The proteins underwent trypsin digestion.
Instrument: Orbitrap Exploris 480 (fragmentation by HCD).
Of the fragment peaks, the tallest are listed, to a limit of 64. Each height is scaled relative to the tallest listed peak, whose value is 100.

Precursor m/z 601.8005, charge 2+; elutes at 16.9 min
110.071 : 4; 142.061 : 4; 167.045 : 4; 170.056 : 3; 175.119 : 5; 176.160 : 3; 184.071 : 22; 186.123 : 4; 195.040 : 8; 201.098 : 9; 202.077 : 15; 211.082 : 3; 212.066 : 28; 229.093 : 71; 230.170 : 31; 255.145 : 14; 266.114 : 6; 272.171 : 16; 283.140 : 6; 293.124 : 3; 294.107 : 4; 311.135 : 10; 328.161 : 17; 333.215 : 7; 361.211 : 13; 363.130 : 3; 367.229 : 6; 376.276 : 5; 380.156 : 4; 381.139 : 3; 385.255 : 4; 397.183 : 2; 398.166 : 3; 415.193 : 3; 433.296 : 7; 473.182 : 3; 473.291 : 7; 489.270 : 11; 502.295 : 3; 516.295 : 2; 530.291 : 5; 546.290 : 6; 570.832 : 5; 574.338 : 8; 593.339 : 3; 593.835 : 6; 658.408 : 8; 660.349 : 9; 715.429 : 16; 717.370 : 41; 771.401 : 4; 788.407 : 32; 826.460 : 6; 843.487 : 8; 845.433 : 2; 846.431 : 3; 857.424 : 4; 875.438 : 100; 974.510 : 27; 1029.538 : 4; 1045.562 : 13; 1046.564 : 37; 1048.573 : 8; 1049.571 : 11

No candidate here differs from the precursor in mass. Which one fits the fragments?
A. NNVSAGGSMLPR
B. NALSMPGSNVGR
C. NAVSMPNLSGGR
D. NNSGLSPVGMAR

Answer: A
Per candidate, the matched b and y ions number 12 for A, 1 for B, 2 for C and 4 for D.

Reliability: 0.99
Assignments:
| m/z | ion |
|---|---|
| 175.12 | y_1 |
| 201.10 | a_2 |
| 211.08 | b_2-H2O |
| 212.07 | b_2-NH3 |
| 229.09 | b_2 |
| 255.15 | y_2-NH3 |
| 272.17 | y_2 |
| 311.14 | b_3-NH3 |
| 328.16 | b_3 |
| 385.26 | y_3 |
| 397.18 | b_4-H2O |
| 398.17 | b_4-NH3 |
| 415.19 | b_4 |
| 516.30 | y_4 |
| 660.35 | y_6 |
| 717.37 | y_7 |
| 788.41 | y_8 |
| 857.42 | y_9-H2O |
| 875.44 | y_9 |
| 974.51 | y_10 |